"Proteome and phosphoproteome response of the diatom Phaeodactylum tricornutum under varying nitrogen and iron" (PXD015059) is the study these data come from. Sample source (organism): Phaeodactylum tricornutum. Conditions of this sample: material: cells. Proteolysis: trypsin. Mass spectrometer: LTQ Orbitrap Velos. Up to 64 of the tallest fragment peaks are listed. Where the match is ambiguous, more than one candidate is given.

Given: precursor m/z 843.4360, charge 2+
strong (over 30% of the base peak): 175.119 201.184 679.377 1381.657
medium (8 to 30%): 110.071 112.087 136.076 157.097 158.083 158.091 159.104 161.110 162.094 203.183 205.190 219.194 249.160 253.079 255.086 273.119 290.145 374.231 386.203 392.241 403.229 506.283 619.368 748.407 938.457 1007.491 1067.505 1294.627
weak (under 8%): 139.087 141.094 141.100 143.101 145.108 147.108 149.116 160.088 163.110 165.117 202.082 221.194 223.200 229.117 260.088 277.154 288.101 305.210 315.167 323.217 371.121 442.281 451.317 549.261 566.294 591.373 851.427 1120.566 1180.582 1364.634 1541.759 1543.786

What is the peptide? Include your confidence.
[+304.2054]-SNLESGDLYLDR
Match probability: 99%

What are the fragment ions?
175.119 = y1; 290.145 = y2; 403.229 = y3; 566.294 = y4; 679.377 = y5; 851.427 = y7; 938.457 = y8; 1067.505 = y9; 1180.582 = y10; 1294.627 = y11; 392.241 = b1; 506.283 = b2; 619.368 = b3; 748.407 = b4; 1007.491 = b7; 1120.566 = b8; 158.091 = y1-NH3; 273.119 = y2-NH3; 386.203 = y3-NH3; 549.261 = y4-NH3; 591.373 = a3; 229.117 = internal DL; 249.160 = internal LY-CO; 260.088 = internal SGD; 277.154 = internal LY; 112.087 = imm(R-NH3); 136.076 = imm(Y); 305.210 = cleaved tag

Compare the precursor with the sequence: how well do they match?
The theoretical m/z is 843.4360, which gives an error of 0.0 ppm.

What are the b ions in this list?
b1, b2, b3, b4, b7 and b8.